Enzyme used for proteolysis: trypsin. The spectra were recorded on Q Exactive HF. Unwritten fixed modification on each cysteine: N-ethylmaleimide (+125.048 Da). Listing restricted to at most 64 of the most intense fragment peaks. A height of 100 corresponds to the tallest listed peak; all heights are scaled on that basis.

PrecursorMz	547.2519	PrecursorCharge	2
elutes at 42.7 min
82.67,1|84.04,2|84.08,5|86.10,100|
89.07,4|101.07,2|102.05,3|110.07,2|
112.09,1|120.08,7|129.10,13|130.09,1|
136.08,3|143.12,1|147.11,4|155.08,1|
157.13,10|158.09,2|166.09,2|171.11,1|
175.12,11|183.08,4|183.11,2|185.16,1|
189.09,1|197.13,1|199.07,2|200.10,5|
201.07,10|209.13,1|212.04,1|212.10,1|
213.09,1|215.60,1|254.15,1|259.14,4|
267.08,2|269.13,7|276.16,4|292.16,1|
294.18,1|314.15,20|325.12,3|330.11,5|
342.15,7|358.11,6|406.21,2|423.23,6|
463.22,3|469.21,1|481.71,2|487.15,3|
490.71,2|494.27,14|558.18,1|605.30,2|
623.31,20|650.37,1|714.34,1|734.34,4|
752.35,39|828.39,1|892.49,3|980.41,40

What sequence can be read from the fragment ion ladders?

With m/z 547.2519 and charge 2+, the precursor has a neutral mass of 1092.489 Da.

y-ion ladder, read starting at the C-terminus, from H2O plus a proton (19.018):
y1 175.12: +156.10 = R
y2 276.16: +101.04 = T
y3 423.23: +147.07 = F
y4 494.27: +71.04 = A
y5 623.31: +129.04 = E
y6 752.35: +129.04 = E
y7 980.41: +228.06 = C(+125.05)
How far from the last y ion to MH+? 113.09 = L/I

This spectrum was matched to ICEEAFTR, which has a computed mass of 1092.491 Da. The masses do not tell L from I, so that choice is not read from the ladders.

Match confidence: 0.99
Identified fragments:
* 175.12 = y1
* 276.16 = y2
* 423.23 = y3
* 494.27 = y4
* 623.31 = y5
* 752.35 = y6
* 980.41 = y7
* 490.71 = y7²⁺
* 342.15 = b2
* 158.09 = y1-NH3
* 259.14 = y2-NH3
* 406.21 = y3-NH3
* 605.30 = y5-H2O
* 734.34 = y6-H2O
* 481.71 = y7-H2O²⁺
* 314.15 = a2
* 330.11 = internal CE-CO
* 358.11 = internal CE
* 487.15 = internal CEE
* 558.18 = internal CEEA
* 84.04 = imm E-H2O
* 86.10 = imm L/I
* 102.05 = imm E
* 112.09 = imm R-NH3
* 120.08 = imm F